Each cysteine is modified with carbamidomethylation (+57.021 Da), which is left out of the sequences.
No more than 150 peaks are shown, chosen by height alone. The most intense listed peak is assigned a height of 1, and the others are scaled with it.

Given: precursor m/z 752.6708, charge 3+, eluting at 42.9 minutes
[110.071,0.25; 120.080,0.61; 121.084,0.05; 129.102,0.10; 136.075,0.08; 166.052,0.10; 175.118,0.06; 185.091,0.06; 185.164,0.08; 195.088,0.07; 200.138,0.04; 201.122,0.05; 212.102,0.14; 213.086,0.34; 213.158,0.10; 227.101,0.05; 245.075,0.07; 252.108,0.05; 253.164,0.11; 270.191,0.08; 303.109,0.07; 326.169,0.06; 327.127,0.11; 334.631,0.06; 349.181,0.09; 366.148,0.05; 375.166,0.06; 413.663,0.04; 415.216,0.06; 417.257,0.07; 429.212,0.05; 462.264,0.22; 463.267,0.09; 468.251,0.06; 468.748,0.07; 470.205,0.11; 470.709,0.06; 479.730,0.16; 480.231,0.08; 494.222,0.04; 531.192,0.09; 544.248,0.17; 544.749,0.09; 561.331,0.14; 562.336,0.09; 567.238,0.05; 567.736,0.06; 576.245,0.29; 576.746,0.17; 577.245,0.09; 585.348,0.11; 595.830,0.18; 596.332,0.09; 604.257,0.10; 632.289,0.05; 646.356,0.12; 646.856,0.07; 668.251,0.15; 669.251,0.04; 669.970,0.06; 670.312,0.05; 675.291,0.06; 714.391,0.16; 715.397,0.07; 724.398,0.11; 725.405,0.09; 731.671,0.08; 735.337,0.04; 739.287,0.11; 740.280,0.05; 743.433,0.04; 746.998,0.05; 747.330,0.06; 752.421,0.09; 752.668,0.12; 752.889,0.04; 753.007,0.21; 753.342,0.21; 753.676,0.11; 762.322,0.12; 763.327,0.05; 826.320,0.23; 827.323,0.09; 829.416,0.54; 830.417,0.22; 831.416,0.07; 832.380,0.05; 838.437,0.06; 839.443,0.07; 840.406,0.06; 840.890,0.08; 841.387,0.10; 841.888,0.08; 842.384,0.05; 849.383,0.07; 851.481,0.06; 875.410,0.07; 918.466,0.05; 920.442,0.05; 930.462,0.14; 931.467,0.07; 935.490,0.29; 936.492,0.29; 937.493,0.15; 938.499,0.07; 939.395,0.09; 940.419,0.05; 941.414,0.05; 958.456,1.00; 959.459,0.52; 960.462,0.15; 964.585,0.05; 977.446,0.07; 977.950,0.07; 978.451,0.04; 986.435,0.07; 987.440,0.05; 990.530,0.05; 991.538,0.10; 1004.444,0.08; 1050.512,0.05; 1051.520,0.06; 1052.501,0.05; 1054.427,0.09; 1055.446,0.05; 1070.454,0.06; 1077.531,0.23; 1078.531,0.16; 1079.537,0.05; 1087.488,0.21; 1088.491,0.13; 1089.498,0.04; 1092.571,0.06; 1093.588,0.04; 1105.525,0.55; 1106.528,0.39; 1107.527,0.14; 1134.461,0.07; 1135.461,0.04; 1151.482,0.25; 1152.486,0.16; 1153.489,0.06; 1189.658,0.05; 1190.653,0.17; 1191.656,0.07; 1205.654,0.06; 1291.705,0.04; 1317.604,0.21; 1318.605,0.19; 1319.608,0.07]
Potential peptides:
1) LRFPAEDEFPDLSAHNNHM[+15.9949], confident, 99%
Modified residues: oxidation on M19 | Calculated mass: 2255.0066 Da | Bonds covered: 15 of 18 | From protein: Creatine kinase B-type (CKB, P12277) | Taxon: Homo sapiens | Observed mass: 2254.991 Da | Residues whose order the peaks leave open: L1-R2, P4-A5
Fragment matches: {"958.456": "b8", "120.080": "imm F", "1105.525": "b9", "829.416": "b7", "959.459": "b8 iso1", "1106.528": "b9 iso1", "213.086": "int. PD", "576.245": "y10²⁺", "1151.482": "y10", "110.071": "imm H", "1077.531": "a9", "826.320": "y7", "830.417": "b7 iso1", "1317.604": "b11", "753.342": "precursor³⁺ iso2", "753.007": "precursor³⁺ iso1", "1087.488": "y10-CH4SO", "1318.605": "b11 iso1", "544.248": "y10-CH4SO²⁺", "576.746": "y10²⁺ iso1", "714.391": "b6", "1078.531": "a9 iso1", "1152.486": "y10 iso1", "479.730": "b8²⁺", "668.251": "y5", "960.462": "b8 iso2", "930.462": "a8", "1107.527": "b9 iso2", "1088.491": "y10-CH4SO iso1", "762.322": "y7-CH4SO", "752.668": "precursor³⁺", "470.205": "y8²⁺", "753.676": "precursor³⁺ iso3", "585.348": "b5", "253.164": "b2-NH3", "739.287": "y6", "166.052": "y1", "604.257": "y5-CH4SO", "577.245": "y10²⁺ iso2", "827.323": "y7 iso1", "531.192": "y4", "544.749": "y10-CH4SO²⁺ iso1", "939.395": "y8", "349.181": "b6-NH3²⁺", "1054.427": "y9", "270.191": "b2", "480.231": "b8²⁺ iso1", "245.075": "int. ED", "303.109": "y2", "1319.608": "b11 iso2", "1134.461": "y10-NH3", "831.416": "b7 iso2", "417.257": "b3", "875.410": "y8-CH4SO", "977.950": "b17²⁺ iso1", "977.446": "b17²⁺", "931.467": "a8 iso1", "715.397": "b6 iso1", "675.291": "y6-CH4SO", "415.216": "b7²⁺", "326.169": "int. PDL", "185.091": "int. PD-CO", "747.330": "precursor-NH3³⁺ iso1", "567.736": "y10-NH3²⁺", "334.631": "y5²⁺", "470.709": "y8²⁺ iso1", "1153.489": "y10 iso2", "1079.537": "a9 iso2", "252.108": "int. HN", "121.084": "imm F iso1", "746.998": "precursor-NH3³⁺", "763.327": "y7-CH4SO iso1", "201.122": "int. LS", "366.148": "int. HNN", "567.238": "y10-H2O²⁺", "669.251": "y5 iso1", "978.451": "b17²⁺ iso2", "413.663": "y7²⁺", "1089.498": "y10-CH4SO iso2", "1135.461": "y10-NH3 iso1"}

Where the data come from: The analysed material came from Homo sapiens. Fragmentation by HCD.